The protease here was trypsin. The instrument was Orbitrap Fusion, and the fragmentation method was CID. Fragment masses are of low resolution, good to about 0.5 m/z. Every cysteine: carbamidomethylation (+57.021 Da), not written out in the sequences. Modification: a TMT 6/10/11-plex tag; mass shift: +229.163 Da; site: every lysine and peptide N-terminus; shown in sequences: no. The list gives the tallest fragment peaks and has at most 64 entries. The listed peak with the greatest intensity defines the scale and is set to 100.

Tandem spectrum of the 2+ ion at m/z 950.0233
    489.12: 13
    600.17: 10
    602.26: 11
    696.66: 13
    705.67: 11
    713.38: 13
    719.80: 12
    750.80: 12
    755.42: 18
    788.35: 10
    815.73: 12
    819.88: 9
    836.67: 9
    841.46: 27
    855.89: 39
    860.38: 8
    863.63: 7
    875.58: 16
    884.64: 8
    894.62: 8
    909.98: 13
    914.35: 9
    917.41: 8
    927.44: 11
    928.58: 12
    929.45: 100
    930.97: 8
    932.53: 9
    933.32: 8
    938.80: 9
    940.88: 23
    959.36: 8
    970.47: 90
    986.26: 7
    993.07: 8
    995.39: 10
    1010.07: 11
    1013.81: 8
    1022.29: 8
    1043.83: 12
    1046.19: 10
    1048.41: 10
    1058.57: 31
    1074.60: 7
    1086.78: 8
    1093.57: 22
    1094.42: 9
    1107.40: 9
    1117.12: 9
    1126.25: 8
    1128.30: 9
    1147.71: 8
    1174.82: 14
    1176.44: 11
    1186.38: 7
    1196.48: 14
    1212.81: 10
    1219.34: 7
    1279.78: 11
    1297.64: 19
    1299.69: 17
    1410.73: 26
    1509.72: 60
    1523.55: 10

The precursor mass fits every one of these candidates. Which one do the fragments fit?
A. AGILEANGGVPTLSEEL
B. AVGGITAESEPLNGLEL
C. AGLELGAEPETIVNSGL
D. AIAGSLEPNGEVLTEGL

Pick C, AGLELGAEPETIVNSGL. Count of matched b and y ions: 4 for A, 3 for B, 14 for C and 0 for D.

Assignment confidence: strong
What each peak is: 489.12 (y5), 602.26 (y6), 929.45 (y9), 1058.57 (y10), 1299.69 (y13), 600.17 (b4), 713.38 (b5), 841.46 (b7), 970.47 (b8), 1196.48 (b10), 1297.64 (b11), 1410.73 (b12), 1509.72 (b13), 940.88 (precursor-H2O++)